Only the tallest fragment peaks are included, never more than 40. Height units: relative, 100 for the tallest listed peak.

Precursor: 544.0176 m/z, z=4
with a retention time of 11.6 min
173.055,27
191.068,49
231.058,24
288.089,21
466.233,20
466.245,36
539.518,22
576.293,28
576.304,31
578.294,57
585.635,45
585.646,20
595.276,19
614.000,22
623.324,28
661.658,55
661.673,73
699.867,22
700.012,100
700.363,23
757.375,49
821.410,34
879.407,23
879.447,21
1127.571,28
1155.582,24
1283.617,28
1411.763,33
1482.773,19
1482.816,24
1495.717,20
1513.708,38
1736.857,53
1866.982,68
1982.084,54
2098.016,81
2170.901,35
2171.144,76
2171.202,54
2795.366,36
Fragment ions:
191.07 y2+
466.25 b4+
595.28 b5+
879.45 b7+
1155.58 b9+
578.29 b9++
699.87 b11++
757.38 b12++
821.41 b13++
585.64 b14+++
623.32 b15+++
661.67 b16+++
2098.02 b17+
700.01 b17+++
173.06 y2-H2O+
1495.72 b12-H2O+
1736.86 b14-H2O+
539.52 precursor-H2O++++
700.36 b11++ M+1
Assignment: RPPDEQRLYKDDQLLDDG (firm)
Modifications: none
Elemental formula: C92H145N27O34
Calculated mass: 2172.0447 Da
Mass error: -1.6 ppm
Explained intensity: 52%
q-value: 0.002
Protein match: Elongin-B (ELOB, Q15370)
Precursor neutral mass: 2172.041 Da
Order not shown by the fragments: R1-D4, Q6-R7, L8-Y9, K10-D11

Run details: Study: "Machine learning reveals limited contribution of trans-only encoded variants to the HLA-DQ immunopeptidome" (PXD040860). The sample was obtained from Homo sapiens. Sample details: run type: fraction series; strain: IHW09004; material: HLA-homozygous B lymphoblastoid cells; medium: RPMI with 15% fetal bovine serum and sodium pyruvate; extract: HLA-DQ-bound peptides (SPVL3 antibody affinity eluate); fraction: RP-HPLC fraction 19. Digestion: none; peptides measured without protease treatment. Recorded on TripleTOF 5600.